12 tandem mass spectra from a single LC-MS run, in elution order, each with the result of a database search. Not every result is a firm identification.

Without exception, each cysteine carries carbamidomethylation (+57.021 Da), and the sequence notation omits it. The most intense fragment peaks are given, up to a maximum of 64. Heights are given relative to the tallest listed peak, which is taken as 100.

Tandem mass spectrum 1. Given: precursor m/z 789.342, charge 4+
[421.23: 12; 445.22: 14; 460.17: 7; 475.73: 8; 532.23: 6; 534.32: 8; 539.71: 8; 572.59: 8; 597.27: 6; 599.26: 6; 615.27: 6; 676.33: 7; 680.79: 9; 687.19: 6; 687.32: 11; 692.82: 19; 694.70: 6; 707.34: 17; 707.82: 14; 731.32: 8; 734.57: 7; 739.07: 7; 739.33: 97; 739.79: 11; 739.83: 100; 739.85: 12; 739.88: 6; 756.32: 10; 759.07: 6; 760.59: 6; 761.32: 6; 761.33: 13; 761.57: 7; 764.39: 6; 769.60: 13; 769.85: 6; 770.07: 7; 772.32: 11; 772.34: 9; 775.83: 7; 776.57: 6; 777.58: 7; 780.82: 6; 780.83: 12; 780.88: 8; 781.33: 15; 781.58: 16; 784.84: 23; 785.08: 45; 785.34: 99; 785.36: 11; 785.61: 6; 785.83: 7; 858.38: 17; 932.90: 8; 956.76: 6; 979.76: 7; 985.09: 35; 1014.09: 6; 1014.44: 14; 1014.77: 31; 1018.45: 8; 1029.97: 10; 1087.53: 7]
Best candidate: NSSY[Phospho]VHGGVDASGKPQEAVY[Phospho]GQNDIHHK
P(correct): 75%
Alternatives: NS[Phospho]SYVHGGVDASGKPQEAVY[Phospho]GQNDIHHK [5%]; another sequence or form [20%]
Fragment ions for the leading candidate:
- y3 +HHK, 421.23
- y4 +I, 534.32
- y14^2, 858.38
- y14^3, 572.59
- y18^2, 1029.97
- y26^3, 985.09
- y26^4, 739.07
- y27^3 +S, 1014.09
- b18^2, 932.90
- p-18^4, 784.84
- p-17^4, 785.08
- p-17^4+i, 785.34
- y27^3+i, 1014.44
- y27^3+2i, 1014.77

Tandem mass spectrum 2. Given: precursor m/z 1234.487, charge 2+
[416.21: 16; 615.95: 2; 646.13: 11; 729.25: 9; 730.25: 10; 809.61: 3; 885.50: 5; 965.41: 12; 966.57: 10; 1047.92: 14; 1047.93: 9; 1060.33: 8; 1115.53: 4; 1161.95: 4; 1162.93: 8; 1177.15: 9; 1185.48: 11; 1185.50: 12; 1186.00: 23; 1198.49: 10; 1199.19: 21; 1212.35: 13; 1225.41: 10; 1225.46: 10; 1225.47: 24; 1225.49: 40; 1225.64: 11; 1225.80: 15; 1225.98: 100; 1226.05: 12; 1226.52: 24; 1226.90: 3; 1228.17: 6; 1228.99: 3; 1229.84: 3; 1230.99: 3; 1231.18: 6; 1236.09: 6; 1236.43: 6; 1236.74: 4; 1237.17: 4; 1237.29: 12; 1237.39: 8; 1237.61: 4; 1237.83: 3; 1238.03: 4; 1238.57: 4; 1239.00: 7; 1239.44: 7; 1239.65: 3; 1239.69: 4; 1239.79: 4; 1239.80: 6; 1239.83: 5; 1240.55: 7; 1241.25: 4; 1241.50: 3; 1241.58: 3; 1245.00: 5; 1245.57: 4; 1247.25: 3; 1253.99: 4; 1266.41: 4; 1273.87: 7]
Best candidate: EEDEPEERSGDETPGS[Phospho]EVPGDK
P(correct): 45%
Alternatives: EEDEPEERS[Phospho]GDETPGSEVPGDK [10%]; EEDEPEERSGDET[Phospho]PGSEVPGDK [5%]; another sequence or form [40%]
Fragment ions for the leading candidate:
- y4, 416.21
- y9, 965.41
- y19^2, 1047.92
- b6, 729.25
- p-98^2, 1185.50
- p-18^2, 1225.47
- p-17^2, 1225.98
- p-98^2+i, 1186.00

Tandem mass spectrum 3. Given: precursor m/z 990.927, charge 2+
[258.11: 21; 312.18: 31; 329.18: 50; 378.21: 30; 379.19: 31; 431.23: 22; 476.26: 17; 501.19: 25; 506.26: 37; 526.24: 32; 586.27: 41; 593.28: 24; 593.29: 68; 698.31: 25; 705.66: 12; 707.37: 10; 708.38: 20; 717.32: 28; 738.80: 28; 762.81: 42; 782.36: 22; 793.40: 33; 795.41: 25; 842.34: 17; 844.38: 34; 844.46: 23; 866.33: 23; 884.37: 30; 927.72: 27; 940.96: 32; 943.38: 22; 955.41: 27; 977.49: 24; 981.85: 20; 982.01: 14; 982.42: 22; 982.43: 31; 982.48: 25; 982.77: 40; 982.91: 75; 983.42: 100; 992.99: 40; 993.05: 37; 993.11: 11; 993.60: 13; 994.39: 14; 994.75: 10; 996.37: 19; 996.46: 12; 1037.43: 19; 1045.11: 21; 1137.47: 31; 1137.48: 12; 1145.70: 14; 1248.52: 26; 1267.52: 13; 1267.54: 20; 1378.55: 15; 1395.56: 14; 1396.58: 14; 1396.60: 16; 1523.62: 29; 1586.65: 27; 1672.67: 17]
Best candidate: ITNEQEETY[Phospho]SLSQSSGK
P(correct): 98%
Alternatives: none found
PTMs: phosphorylation on Y9 | Backbone bonds with an ion: 8 of 16
Fragment ions:
- y4, 378.21
- y5 +Q, 506.26
- y6 +S, 593.28
- y8 +SL, 793.40
- y10 +TY[Phospho], 1137.48
- y12 +EE, 1395.56
- y13 +Q, 1523.62
- b3 +ITN, 329.18
- b5 +EQ, 586.27
- b7 +EE, 844.38
- y11-18, 1248.52
- y12-17, 1378.55
- b6-17, 698.31
- b13-17, 1586.65
- b14-18, 1672.67
- p-17^2, 982.42

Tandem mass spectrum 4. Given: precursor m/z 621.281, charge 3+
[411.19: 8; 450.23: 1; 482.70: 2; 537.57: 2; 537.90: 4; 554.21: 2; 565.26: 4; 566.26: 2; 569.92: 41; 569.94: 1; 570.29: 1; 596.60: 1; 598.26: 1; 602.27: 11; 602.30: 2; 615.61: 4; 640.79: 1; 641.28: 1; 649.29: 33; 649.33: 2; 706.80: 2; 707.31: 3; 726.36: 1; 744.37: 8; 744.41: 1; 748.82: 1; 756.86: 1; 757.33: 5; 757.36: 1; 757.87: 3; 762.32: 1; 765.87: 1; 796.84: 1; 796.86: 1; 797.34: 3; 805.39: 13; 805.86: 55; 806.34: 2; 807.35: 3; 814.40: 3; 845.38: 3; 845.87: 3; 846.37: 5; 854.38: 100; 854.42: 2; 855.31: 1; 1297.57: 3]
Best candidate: GPPPTDPY[Phospho]GRPPPYDR
P(correct): 90%
Alternatives: none found
PTMs: phosphorylation on Y8 | Backbone bonds with an ion: 7 of 15
Fragment ions:
- y6, 744.37
- y10, 1297.57
- y10^2, 649.29
- y11^2 +D, 706.80
- y12^2 +T, 757.33
- y13^2 +P, 805.86
- y13^3, 537.57
- y14^2 +P, 854.38
- y14^3, 569.92
- y15^3 +P, 602.27
- b5, 450.23
- b6 +D, 565.26
- y6-18, 726.36
- y13-17^2, 797.34
- y14-18^2, 845.38
- y14-17^2, 845.87
- p-17^3, 615.61
- int. PPTD, 411.19
- int. PY[Phospho]GR, 554.21
- y13^3+i, 537.90
- y11^2+i, 707.31
- y14-17^2+i, 846.37

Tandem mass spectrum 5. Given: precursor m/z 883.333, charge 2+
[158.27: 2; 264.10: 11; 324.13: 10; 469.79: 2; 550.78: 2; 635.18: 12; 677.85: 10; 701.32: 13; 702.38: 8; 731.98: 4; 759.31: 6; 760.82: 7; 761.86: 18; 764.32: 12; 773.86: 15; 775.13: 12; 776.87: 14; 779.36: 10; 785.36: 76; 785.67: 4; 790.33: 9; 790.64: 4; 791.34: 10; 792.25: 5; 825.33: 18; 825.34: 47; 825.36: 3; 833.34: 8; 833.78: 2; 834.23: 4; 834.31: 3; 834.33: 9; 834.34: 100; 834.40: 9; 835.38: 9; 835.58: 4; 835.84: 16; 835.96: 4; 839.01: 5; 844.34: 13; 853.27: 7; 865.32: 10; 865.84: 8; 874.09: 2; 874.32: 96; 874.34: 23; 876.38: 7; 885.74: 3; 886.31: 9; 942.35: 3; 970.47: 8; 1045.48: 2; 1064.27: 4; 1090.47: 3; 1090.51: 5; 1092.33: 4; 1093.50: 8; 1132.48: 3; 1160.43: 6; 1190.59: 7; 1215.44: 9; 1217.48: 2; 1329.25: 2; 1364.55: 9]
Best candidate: EGHGSS[Phospho]S[Phospho]FDRELER
P(correct): 40%
Alternatives: EGHGS[Phospho]SS[Phospho]FDRELER [35%]; EGHGS[Phospho]S[Phospho]SFDRELER [15%]
Fragment ions for the leading candidate:
- y5, 702.38
- b3 +EGH, 324.13
- b6 +GSS[Phospho], 635.18
- b9 +S[Phospho]FD, 1064.27
- b12-98, 1364.55
- p-98^2, 834.34
- p-18^2, 874.32

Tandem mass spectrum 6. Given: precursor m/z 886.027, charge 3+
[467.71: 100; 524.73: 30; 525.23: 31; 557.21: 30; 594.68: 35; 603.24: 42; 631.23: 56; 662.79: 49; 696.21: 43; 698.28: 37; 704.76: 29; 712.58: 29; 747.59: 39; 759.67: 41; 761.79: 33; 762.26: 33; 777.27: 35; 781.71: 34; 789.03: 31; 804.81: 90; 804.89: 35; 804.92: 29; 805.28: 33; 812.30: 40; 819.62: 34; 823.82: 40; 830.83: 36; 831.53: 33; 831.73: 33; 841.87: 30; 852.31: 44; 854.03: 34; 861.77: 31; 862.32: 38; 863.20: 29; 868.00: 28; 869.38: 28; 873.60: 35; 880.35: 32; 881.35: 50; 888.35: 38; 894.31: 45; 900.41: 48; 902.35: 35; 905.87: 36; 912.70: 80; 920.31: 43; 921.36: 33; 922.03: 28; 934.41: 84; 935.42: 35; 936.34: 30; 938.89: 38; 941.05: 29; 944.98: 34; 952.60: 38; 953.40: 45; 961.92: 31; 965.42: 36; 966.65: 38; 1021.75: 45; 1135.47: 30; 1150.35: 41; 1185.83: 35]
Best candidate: GPNYTSGY[Phospho]GTNSELSNPSETESER
P(correct): 40%
Alternatives: GPNY[Phospho]TSGYGTNSELSNPSETESER [20%]; another sequence or form [40%]
Fragment ions for the leading candidate:
- y8, 934.41
- y8^2, 467.71
- y9^2 +N, 524.73
- y10 +S, 1135.47
- b8, 920.31
- b6-17, 603.24
- p-17^3, 880.35
- y9^2+i, 525.23

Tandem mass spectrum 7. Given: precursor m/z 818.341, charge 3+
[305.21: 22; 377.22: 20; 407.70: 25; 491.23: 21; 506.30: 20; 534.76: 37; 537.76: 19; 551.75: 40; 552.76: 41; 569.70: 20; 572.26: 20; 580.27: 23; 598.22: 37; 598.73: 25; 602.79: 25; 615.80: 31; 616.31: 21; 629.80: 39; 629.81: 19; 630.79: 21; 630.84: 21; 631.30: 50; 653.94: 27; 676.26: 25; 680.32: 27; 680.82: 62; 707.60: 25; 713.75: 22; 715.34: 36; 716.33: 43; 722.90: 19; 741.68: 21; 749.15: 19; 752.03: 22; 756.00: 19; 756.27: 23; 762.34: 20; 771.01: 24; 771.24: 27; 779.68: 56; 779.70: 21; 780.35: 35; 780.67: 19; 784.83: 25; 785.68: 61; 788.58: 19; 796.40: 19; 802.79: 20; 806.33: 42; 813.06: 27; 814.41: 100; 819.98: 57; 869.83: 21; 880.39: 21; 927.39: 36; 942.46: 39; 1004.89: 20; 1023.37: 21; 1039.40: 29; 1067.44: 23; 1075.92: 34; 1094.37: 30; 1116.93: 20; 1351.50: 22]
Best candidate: RQDSDLVQCGVTS[Phospho]PSS[Phospho]AEATGK
P(correct): 45%
Alternatives: RQDSDLVQCGVTS[Phospho]PS[Phospho]SAEATGK [30%]; RQDSDLVQCGVTSPS[Phospho]S[Phospho]AEATGK [10%]; another sequence or form [15%]
Fragment ions for the leading candidate:
- y9, 927.39
- y10 +S[Phospho], 1094.37
- y11^2 +T, 598.22
- y13 +GV, 1351.50
- y13^2, 676.26
- y14^2 +C, 756.27
- y16^2 +VQ, 869.83
- b6, 715.34
- b7 +V, 814.41
- b7^2, 407.70
- b8 +Q, 942.46
- b9^2 +C, 551.75
- b10^2 +G, 580.27
- b11^2 +V, 629.80
- b12^2 +T, 680.32
- b18^2, 1039.40
- y20-18^2, 1075.92
- b7-18, 796.40
- b20-17^2, 1116.93
- p-98^3, 785.68

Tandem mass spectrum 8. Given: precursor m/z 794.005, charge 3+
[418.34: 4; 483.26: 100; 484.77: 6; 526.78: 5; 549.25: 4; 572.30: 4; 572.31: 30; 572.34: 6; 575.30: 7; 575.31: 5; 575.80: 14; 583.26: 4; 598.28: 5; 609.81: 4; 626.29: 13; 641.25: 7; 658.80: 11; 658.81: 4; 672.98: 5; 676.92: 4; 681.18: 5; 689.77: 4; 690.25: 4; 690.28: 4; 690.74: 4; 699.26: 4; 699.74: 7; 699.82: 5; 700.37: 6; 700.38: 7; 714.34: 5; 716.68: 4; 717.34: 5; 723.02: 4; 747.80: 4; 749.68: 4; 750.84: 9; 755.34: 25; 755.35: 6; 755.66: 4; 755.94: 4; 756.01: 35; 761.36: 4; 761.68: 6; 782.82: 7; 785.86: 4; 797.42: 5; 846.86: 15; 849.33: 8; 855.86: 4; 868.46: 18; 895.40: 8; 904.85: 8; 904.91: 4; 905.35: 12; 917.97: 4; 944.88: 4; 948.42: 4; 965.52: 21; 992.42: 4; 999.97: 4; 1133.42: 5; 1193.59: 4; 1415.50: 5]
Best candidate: EHYPVSS[Phospho]PSS[Phospho]PSPPAQPGGVSR
P(correct): 50%
Alternatives: EHYPVS[Phospho]SPSS[Phospho]PSPPAQPGGVSR [25%]; EHY[Phospho]PVSSPSS[Phospho]PSPPAQPGGVSR [10%]; another sequence or form [15%]
Fragment ions for the leading candidate:
- y6, 572.31
- y7 +Q, 700.38
- y9 +PA, 868.46
- y10 +P, 965.52
- y10^2, 483.26
- y11^2 +S, 526.78
- y12^2 +P, 575.30
- y13^2 +S[Phospho], 658.80
- y15^2 +PS, 750.84
- b5, 626.29
- b12, 1415.50
- b16^2, 904.85
- y13-98^2, 609.81
- b10-98, 1133.42
- b12-18^2, 699.26
- b16-98^2, 855.86
- b17-17^2, 944.88
- p-98^3, 761.36

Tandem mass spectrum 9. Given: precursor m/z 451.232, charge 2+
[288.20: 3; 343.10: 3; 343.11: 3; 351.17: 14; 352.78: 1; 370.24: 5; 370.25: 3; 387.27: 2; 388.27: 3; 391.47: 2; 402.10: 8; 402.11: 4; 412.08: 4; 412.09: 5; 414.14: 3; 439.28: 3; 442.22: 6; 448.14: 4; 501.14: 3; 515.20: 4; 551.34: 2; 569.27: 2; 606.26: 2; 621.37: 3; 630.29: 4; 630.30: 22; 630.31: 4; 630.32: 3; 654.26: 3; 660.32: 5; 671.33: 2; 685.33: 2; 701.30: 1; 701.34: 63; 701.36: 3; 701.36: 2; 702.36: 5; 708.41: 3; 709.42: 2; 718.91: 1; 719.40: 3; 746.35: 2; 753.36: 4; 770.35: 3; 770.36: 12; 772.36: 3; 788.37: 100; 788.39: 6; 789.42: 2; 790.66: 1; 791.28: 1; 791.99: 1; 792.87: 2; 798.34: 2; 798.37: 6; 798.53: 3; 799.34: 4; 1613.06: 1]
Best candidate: LSAY[Phospho]VLR
P(correct): 50%
Alternatives: LSAY[Phospho]VIR [50%]
Fragment ions for the leading candidate:
- y2 +LR, 288.20
- y3 +V, 387.27
- y4 +Y[Phospho], 630.30
- y5 +A, 701.34
- y5^2, 351.17
- y6 +S, 788.37
- b4, 515.20
- y3-17, 370.25
- y6-18, 770.36
- p-18^2, 442.22
- int. Y[Phospho]V, 343.10
- int. SAY[Phospho], 402.11
- int. AY[Phospho]V, 414.14

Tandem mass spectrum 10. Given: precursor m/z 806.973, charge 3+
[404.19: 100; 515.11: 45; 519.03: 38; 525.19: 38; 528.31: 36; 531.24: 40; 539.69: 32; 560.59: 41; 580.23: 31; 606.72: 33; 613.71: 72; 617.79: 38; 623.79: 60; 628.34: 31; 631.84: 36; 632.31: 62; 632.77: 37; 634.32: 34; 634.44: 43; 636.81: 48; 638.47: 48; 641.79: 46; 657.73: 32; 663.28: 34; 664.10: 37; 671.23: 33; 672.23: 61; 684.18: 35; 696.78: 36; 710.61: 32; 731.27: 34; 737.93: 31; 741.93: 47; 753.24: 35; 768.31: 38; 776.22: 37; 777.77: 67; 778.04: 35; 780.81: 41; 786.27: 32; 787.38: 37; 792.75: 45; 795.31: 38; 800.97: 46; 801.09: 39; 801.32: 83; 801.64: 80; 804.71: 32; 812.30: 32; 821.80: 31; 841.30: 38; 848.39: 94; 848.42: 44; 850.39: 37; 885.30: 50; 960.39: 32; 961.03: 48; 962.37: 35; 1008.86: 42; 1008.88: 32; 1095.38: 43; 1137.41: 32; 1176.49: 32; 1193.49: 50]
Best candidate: IEHDGS[Phospho]SGMTMDTESEIDPCK
P(correct): 45%
Alternatives: IEHDGSS[Phospho]GMTMDTESEIDPCK [40%]; another sequence or form [15%]
Fragment ions for the leading candidate:
- y3 +PCK, 404.19
- y5 +ID, 632.31
- y7 +SE, 848.39
- y10 +DTE, 1193.49
- b10, 1095.38
- b11^2 +M, 613.71
- b12^2 +D, 671.23
- b14^2 +TE, 786.27
- y8-17, 960.39
- y9-17^2, 531.24
- y10-17, 1176.49
- b15-98^2, 780.81
- b16-18^2, 885.30
- p-18^3, 800.97

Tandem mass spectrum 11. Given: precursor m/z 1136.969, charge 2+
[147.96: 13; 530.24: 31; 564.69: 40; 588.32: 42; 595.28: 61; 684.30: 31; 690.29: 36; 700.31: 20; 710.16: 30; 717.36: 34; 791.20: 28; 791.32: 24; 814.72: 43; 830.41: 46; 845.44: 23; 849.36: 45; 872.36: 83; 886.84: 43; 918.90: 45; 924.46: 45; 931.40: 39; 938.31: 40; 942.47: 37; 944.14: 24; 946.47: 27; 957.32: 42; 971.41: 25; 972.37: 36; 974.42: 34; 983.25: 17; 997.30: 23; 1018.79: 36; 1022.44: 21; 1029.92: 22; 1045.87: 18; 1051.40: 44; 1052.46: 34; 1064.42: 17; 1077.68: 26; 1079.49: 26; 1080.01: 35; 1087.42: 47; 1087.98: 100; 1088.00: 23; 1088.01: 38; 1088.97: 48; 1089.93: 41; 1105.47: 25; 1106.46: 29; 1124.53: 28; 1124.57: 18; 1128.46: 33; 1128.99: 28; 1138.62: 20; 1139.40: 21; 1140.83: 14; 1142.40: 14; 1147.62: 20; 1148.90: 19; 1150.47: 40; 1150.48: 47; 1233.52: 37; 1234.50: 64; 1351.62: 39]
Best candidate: ITAEDCTMEVT[Phospho]PGAEIQDGR
P(correct): 90%
Alternatives: none found
PTMs: phosphorylation on T11 | Backbone bonds with an ion: 10 of 19
Fragment ions:
- y5, 588.32
- y6 +E, 717.36
- y9 +PGA, 942.47
- y12 +EVT[Phospho], 1351.62
- y15^2 +CTM, 872.36
- y18^2 +AED, 1029.92
- b5, 530.24
- b6 +C, 690.29
- b7 +T, 791.32
- b9 +ME, 1051.40
- b10 +V, 1150.47
- y6-17, 700.31
- y9-18, 924.46
- y10-18, 1105.47
- y10-17, 1106.46
- y11-98, 1124.57
- b11-98, 1233.52
- p-98^2, 1088.00
- p-17^2, 1128.46

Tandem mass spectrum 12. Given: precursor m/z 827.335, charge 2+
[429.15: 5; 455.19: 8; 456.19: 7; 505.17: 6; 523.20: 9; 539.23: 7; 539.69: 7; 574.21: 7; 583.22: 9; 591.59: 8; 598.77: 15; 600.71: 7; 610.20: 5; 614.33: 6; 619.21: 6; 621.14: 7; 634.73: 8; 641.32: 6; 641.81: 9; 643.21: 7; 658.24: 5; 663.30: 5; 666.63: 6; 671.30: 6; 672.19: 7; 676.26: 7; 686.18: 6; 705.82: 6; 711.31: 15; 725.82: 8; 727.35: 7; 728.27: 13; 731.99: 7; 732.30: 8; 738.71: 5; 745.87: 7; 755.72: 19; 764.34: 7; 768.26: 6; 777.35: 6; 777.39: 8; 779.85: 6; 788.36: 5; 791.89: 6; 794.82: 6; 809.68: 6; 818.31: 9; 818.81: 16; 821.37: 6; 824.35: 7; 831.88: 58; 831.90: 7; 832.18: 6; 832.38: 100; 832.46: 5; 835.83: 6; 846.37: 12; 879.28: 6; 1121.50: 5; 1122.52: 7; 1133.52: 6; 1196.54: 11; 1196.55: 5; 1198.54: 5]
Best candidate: Y[Phospho]EHVLEALNDY[Phospho]K
P(correct): 90%
Alternatives: none found
PTMs: phosphorylation on Y1 and phosphorylation on Y11 | Backbone bonds with an ion: 4 of 11
Fragment ions:
- y3 +DY[Phospho]K, 505.17
- y4 +N, 619.21
- y5 +L, 732.30
- y11^2, 705.82
- p-17^2, 818.81

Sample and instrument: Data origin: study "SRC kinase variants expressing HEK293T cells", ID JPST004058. Sample origin: Homo sapiens. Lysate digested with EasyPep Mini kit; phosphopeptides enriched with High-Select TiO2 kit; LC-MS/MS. Conditions of this sample: strain: HEK293T; material: cell lysate; extract: TiO2 phosphopeptide enrichment. Cleavage enzyme: trypsin.